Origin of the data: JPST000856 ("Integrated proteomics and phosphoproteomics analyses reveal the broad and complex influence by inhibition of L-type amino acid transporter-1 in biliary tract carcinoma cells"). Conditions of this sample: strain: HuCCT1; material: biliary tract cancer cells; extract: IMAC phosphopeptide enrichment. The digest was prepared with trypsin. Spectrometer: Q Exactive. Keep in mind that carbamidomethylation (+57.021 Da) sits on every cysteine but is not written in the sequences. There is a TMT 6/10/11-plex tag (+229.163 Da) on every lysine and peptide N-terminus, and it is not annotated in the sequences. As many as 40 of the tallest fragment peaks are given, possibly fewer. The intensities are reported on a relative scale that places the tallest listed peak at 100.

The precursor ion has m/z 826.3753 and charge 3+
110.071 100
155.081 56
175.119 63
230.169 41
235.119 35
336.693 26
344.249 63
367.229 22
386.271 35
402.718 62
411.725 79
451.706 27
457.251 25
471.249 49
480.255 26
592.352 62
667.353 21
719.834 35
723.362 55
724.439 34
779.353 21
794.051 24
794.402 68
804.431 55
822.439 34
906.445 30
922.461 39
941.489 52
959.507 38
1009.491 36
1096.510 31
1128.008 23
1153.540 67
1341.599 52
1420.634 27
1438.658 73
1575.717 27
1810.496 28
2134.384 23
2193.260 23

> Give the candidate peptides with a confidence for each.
{"RHS(+79.97)PDHPGMGSSQASSSSSLR": 0.99}

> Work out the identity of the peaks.
y1 at 175.119, y7 at 723.362, y8 at 794.402, y9 at 922.461, y10 at 1009.491, y11 at 1096.510, y12 at 1153.540, y14 at 1341.599, y15 at 1438.658, y15++ at 719.834, y16 at 1575.717, b1 at 386.271, b5++ at 451.706, y15-H2O at 1420.634, y16-H2O++ at 779.353, b3-H3PO4 at 592.352, b5-H3PO4 at 804.431, b5-H3PO4++ at 402.718, b6-H3PO4 at 941.489, b6-H3PO4++ at 471.249, int(PG) at 155.081, int(HP) at 235.119, imm H at 110.071, intact tag at 230.169

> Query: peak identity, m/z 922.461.
That's y9 at m/z 922.461, in other words the last 9 residues (QASSSSSLR), charge 1+.

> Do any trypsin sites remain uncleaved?
n = 1; after R1.

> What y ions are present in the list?
y1, y7, y8, y9, y10, y11, y12, y14, y15 and y16.

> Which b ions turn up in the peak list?
b1 and b5.